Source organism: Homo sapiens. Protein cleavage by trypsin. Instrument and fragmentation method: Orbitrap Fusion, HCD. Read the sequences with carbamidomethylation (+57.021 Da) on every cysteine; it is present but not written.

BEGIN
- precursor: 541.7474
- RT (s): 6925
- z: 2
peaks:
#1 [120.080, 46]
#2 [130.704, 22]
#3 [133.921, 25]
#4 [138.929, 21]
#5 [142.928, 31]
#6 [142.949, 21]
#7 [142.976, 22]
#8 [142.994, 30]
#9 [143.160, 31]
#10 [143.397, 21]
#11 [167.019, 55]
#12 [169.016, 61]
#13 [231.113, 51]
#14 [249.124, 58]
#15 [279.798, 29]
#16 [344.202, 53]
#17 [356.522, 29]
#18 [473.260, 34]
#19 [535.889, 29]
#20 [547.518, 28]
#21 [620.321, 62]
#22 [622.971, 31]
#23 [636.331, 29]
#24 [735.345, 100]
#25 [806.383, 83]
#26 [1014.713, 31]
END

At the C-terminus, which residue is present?
R, arginine.

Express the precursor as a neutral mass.
Applying (m/z − 1.00728) × 2 yields 1081.480 Da.

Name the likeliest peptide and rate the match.
EFADFEYR(+6)
Certainty: high, 99%

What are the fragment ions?
344.202: y2 +YR(+6), 620.321: y4 +FE, 735.345: y5 +D, 806.383: y6 +A, 249.124: a2, 120.080: F immonium

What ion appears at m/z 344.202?
m/z 344.202 represents y2, namely the last 2 residues (YR), charge 1+.

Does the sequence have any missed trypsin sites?
No missed cleavages.